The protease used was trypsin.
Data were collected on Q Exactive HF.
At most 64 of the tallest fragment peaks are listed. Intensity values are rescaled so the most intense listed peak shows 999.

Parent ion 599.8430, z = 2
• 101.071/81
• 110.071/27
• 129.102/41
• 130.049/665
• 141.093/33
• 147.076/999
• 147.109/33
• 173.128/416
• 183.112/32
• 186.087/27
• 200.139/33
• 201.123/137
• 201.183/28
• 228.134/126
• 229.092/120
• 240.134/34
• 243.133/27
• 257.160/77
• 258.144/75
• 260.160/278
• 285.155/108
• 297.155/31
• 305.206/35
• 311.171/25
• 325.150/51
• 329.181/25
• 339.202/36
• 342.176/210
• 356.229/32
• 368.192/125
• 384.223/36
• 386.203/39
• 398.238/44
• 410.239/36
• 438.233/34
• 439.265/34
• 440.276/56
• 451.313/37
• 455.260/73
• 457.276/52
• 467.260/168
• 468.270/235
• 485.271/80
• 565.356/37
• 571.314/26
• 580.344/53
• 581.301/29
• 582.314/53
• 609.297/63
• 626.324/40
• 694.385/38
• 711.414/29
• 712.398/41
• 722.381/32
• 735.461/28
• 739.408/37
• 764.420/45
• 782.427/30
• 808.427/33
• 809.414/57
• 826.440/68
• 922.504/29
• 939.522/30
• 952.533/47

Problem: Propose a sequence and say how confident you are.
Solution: TVGAGVINNIIQ, high

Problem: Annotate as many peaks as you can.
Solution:
147.076 → y1
130.049 → y1-NH3
173.128 → a2
260.160 → y2
342.176 → INN internal
467.260 → b6-H2O
201.123 → b2
228.134 → IN internal
368.192 → b5-H2O
229.092 → NN internal
285.155 → VGAG internal
101.071 → immonium Q
485.271 → b6
258.144 → b3
455.260 → INNI internal
826.440 → b9
809.414 → b9-NH3
580.344 → b7-H2O
457.276 → a6
712.398 → b8
386.203 → b5
694.385 → b8-H2O
384.223 → GVIN internal
240.134 → b3-H2O
200.139 → IN-CO internal
808.427 → b9-H2O
183.112 → b2-H2O
939.522 → b10
922.504 → b10-NH3
243.133 → y2-NH3
186.087 → GAG internal
329.181 → b4
311.171 → b4-H2O